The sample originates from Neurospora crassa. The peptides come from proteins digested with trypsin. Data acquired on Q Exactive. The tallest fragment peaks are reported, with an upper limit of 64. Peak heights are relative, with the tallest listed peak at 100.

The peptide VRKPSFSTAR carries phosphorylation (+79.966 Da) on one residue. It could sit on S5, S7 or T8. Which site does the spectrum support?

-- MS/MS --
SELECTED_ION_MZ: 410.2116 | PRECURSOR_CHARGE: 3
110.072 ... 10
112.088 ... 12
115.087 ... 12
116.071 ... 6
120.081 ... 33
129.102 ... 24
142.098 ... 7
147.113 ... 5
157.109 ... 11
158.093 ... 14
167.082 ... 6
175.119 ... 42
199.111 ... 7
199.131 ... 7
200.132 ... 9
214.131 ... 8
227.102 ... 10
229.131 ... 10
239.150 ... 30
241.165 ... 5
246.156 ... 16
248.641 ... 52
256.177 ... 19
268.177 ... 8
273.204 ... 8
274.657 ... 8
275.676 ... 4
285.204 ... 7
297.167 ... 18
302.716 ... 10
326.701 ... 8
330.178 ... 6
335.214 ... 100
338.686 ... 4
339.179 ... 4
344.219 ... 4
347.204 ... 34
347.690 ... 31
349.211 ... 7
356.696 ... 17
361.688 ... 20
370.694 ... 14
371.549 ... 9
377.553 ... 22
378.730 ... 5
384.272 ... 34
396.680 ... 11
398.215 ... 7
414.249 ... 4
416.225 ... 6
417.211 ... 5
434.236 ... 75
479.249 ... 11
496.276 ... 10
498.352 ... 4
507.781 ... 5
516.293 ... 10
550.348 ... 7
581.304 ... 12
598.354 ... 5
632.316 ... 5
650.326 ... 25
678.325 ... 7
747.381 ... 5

The ion evidence from y4+ at 434.236 and y5+ at 581.304 matches a modified S5 and not a modification on S7. Judged by y3+ at 347.204, y4+ at 434.236 and y5+ at 581.304, the fit is to S5 and not to T8. The site is S5, that is, VRKPS(+79.97)FSTAR.

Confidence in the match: 99%
Assigned peaks: 112.088 immonium R-NH3, 120.081 b2-NH3++, 157.109 y1-H2O+, 158.093 y1-NH3+, 175.119 y1+, 229.131 y2-NH3+, 239.150 b2-NH3+, 241.165 b4++, 246.156 y2+, 256.177 b2+, 275.676 b5-H3PO4++, 285.204 internal RK, 330.178 y3-NH3+, 347.204 y3+, 349.211 b6-H3PO4++, 377.553 precursor-H3PO4+++, 384.272 b3+, 416.225 y4-H2O+, 417.211 y4-NH3+, 434.236 y4+, 516.293 y9-H3PO4++, 550.348 b5-H3PO4+, 581.304 y5+, 650.326 y6-H3PO4+, 747.381 y7-H3PO4+